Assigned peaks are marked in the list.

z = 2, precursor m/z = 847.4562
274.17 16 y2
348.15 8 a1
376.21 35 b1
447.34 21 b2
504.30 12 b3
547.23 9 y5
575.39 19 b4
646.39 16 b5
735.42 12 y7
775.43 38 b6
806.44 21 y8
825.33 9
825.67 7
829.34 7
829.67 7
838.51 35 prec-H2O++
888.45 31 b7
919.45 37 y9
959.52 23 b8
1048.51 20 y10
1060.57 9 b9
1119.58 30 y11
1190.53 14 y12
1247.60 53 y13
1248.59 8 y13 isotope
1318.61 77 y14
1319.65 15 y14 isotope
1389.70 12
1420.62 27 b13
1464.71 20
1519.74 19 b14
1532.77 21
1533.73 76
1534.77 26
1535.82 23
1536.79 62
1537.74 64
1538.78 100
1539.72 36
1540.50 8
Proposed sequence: (tmtpro)-AAGAAEIATSSGEVR, very strong, 99%
Modifications: a TMTpro tag on the N-terminus
Precursor error: +0.7 ppm
Share of listed intensity explained: 56%
Bond coverage: 12 of 14
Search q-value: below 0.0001
Species: Streptomyces formicae
Observed mass: 1692.898 Da
Order not fixed by the main ion series: S11-E13

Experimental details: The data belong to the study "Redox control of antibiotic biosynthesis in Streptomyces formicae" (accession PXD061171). Sample from Streptomyces formicae. The sample: material: whole-cell biomass; medium: SFM agar; time: 5 days growth. The protein sample was treated with trypsin for digestion. Fragment spectra were generated by CID and measured on Orbitrap Eclipse. Fragments were measured at unit resolution, so match them within 0.5 m/z.